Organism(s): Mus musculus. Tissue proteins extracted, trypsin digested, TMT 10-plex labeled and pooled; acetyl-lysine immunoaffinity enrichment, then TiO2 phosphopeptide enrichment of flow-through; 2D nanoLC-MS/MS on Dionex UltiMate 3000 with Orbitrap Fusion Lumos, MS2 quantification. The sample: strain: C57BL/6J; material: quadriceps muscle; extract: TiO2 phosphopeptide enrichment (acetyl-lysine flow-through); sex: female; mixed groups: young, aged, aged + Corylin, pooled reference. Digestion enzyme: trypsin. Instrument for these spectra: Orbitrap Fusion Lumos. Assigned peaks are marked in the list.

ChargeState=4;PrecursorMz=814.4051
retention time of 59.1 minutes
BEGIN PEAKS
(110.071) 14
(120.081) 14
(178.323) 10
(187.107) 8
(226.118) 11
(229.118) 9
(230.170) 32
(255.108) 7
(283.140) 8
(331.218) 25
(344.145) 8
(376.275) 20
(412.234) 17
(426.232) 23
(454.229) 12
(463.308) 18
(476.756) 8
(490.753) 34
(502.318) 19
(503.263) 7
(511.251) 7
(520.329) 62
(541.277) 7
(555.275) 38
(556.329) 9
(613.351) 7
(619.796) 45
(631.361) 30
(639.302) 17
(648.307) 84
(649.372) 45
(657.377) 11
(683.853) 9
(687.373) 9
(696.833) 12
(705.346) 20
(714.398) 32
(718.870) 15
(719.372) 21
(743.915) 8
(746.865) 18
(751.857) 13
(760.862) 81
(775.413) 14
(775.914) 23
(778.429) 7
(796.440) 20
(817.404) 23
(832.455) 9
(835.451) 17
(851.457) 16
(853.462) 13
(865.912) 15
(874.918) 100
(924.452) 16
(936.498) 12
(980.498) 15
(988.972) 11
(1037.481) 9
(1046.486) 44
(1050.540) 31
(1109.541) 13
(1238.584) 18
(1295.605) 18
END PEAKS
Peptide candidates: unassigned